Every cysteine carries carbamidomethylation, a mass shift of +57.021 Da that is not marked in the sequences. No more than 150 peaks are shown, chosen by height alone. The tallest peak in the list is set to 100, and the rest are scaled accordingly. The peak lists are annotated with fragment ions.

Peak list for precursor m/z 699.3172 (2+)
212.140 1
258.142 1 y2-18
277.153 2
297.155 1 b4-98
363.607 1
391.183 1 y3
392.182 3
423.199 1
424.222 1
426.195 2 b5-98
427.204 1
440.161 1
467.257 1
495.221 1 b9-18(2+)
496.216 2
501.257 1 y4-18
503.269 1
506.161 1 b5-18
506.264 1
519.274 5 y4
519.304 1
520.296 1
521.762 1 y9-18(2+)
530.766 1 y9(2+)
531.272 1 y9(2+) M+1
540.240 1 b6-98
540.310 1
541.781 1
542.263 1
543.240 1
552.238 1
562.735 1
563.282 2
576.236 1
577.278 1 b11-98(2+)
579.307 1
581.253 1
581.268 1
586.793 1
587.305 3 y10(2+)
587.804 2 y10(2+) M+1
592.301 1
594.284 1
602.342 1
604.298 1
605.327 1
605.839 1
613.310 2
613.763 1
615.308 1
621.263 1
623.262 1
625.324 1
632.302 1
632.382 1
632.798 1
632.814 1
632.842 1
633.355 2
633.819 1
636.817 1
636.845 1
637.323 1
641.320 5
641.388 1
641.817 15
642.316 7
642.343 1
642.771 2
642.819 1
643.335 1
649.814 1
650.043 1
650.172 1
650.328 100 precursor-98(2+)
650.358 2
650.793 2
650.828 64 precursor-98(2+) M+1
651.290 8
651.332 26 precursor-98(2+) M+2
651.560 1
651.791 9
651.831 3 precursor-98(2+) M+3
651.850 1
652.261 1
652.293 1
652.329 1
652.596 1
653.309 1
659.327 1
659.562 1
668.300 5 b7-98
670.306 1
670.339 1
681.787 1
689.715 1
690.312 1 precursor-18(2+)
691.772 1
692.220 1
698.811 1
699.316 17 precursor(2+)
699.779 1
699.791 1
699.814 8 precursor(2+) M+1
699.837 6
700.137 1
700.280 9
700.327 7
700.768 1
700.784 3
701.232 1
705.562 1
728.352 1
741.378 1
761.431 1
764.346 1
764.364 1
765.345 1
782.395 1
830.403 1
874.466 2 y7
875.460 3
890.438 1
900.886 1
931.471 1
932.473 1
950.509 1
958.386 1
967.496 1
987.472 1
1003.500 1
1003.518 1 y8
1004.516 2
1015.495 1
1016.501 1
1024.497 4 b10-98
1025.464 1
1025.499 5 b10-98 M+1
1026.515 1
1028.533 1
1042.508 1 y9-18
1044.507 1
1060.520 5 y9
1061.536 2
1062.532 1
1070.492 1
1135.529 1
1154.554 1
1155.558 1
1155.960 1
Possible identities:
* GS[+79.9663]IGENQIKDEK [very strong]
Modified residues: phosphorylation on S2; Calculated mass: 1396.6235 Da; Error: -2.6 ppm; Protein match: Isoform 4 of Caldesmon (CALD1, Q05682-4); Location: 201-212; Protein's organism: Homo sapiens; Observed mass: 1396.620 Da; Order not fixed by the main ion series: G1-S2, N6-I8, D10-K12

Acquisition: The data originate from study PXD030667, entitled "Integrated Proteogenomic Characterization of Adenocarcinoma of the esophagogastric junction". Species: Homo sapiens. The enzyme used for digestion was trypsin. Acquisition instrument: autoflex.